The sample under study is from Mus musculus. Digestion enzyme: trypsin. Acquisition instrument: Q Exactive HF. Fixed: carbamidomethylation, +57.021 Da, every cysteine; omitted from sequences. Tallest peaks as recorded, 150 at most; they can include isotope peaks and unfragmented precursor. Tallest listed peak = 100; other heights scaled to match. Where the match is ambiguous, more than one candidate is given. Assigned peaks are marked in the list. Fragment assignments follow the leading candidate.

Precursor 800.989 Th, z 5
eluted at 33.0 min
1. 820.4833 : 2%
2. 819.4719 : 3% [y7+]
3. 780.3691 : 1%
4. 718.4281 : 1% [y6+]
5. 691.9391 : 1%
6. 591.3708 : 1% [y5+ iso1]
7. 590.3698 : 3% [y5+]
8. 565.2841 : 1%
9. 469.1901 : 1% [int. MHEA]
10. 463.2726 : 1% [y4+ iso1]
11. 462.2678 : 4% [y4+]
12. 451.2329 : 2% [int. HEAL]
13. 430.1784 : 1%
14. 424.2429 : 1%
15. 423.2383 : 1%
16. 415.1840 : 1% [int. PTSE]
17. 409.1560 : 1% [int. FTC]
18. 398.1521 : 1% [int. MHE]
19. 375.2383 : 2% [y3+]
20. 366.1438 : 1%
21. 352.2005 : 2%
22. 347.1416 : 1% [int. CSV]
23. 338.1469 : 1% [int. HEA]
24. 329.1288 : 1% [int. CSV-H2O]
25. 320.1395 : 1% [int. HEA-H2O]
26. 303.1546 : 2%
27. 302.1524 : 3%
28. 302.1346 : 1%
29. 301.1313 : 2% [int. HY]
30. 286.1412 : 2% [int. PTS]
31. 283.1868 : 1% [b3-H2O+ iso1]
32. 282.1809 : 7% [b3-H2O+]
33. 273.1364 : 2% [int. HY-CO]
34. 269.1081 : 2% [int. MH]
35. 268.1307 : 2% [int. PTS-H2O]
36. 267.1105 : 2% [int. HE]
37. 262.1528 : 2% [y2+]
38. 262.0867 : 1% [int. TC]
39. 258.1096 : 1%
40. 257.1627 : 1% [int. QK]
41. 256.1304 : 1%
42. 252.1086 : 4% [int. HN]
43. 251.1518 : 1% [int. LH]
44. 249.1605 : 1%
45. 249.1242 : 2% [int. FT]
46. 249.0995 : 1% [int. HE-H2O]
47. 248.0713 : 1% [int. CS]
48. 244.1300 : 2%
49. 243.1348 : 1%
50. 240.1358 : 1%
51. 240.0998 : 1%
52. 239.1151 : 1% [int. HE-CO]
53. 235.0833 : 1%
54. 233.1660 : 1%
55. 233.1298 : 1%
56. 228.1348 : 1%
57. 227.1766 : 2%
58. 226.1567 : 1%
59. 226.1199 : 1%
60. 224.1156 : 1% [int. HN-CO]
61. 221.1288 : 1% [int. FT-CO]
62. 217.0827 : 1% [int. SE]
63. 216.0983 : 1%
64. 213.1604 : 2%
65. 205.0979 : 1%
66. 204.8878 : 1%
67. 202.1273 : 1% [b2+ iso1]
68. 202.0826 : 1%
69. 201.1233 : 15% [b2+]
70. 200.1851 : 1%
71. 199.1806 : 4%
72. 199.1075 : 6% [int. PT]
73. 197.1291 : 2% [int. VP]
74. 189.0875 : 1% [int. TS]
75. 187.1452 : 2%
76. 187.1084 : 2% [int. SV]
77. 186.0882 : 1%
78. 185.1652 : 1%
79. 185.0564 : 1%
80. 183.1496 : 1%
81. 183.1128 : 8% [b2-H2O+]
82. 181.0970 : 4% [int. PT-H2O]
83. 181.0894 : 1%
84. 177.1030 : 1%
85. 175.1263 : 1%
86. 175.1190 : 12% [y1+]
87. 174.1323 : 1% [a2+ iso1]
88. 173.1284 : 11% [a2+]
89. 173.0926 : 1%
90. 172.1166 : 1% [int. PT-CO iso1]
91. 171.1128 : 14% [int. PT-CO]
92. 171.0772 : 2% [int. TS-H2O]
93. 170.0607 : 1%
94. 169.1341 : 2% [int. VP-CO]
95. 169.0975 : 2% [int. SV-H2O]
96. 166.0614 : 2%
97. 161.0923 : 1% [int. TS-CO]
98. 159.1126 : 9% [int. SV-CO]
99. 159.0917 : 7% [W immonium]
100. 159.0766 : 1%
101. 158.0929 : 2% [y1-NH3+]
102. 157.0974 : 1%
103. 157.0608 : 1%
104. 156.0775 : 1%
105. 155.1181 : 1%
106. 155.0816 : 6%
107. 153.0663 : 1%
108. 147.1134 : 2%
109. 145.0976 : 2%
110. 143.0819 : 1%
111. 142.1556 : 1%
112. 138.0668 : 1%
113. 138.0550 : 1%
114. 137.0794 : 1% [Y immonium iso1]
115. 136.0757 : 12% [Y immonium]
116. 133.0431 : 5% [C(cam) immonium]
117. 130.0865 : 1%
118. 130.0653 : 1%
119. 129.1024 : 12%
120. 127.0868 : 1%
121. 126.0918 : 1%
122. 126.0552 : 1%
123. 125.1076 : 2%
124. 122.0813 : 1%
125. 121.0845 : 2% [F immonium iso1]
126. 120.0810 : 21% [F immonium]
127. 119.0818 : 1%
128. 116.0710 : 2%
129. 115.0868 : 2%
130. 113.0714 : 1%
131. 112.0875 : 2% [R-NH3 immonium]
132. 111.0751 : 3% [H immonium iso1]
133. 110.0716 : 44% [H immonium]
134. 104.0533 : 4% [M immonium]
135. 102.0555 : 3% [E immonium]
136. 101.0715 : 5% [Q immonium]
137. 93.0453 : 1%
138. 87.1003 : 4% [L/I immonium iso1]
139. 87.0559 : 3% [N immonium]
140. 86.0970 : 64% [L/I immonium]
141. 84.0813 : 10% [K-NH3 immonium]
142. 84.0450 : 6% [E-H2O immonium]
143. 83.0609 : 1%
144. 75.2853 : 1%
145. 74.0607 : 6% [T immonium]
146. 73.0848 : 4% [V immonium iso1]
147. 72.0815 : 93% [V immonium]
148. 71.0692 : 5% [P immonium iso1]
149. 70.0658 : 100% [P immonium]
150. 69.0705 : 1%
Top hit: LSVPTSEWQRGDVFTCSVMHEALHNHYTQKSISR
P(correct): 60%
Observed mass: 3999.909 Da